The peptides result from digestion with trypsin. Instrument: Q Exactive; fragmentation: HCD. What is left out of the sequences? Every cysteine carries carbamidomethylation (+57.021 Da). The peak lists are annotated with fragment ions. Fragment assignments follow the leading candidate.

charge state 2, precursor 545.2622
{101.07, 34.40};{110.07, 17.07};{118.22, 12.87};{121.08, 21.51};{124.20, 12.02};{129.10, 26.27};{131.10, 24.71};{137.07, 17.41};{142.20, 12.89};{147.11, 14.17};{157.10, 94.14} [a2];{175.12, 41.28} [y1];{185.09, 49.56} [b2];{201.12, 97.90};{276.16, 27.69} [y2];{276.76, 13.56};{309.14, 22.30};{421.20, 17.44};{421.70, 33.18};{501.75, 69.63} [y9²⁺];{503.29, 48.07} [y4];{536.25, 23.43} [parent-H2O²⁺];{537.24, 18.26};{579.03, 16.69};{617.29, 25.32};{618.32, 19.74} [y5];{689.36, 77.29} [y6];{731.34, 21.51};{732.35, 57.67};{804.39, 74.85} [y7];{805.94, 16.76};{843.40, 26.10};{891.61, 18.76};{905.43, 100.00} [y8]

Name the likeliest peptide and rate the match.
SPTDADNLTR - confident

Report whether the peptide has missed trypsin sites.
Missed sites: 0.